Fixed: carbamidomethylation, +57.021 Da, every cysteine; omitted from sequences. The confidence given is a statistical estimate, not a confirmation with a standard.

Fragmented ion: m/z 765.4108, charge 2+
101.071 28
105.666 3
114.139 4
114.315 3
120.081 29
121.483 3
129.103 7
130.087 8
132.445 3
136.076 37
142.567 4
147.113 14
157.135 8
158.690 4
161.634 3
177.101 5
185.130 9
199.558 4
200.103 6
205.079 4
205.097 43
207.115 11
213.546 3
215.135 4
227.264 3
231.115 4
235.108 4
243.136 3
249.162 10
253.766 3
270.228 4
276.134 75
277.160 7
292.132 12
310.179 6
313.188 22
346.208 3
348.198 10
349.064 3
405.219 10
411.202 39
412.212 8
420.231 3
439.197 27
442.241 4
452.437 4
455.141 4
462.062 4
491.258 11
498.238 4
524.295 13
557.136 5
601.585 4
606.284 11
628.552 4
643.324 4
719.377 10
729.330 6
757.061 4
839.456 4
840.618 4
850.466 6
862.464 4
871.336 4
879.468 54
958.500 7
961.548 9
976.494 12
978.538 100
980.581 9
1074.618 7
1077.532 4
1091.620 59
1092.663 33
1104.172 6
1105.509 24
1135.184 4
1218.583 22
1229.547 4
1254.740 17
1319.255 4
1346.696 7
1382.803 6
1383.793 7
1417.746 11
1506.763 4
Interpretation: FGAYIVDGLRQYK, probability 99%
Modified residues: none
Monoisotopic mass: 1528.8038 Da
Mass error: +2.1 ppm
Intensity explained: 55%
Protein: Acetyl-CoA carboxylase 2 (ACACB, O00763)
Organism: Homo sapiens
Neutral mass: 1528.807 Da
Marked peaks: immonium Q = 101.071, immonium F = 120.081, y1-H2O = 129.103, y1-NH3 = 130.087, immonium Y = 136.076, y1 = 147.113, a2 = 177.101, b2 = 205.097, internal AY-CO = 207.115, internal AY = 235.108, b3 = 276.134, internal QY = 292.132, y2 = 310.179, a4 = 411.202, b4 = 439.197, internal DGLR = 442.241, y7 = 879.468, y8 = 978.538, y9 = 1091.620

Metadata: The sample originates from Homo sapiens. Peptides were generated by digestion with trypsin. Precursors were fragmented using HCD.